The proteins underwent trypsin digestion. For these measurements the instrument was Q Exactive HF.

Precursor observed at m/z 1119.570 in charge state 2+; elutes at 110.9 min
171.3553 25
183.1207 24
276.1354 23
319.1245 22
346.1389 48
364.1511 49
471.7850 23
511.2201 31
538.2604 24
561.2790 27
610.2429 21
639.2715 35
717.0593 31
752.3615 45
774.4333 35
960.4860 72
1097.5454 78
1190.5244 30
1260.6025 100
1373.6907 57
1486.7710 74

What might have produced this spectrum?
* DTFFQILIYHGETIAQWR (99%)

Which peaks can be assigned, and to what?
276.14: int. FQ, 346.14: b3-H2O, 364.15: b3, 511.22: b4, 639.27: b5, 752.36: b6, 774.43: y6, 960.49: y8, 1097.55: y9, 1260.60: y10, 1373.69: y11, 1486.77: y12

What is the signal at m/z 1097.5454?
Peak m/z 1097.5454 -> y9: the last 9 residues (HGETIAQWR), charge 1+.

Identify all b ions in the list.
b3, b4, b5 and b6.

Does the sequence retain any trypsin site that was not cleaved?
None present.

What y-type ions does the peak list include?
y6, y8, y9, y10, y11 and y12.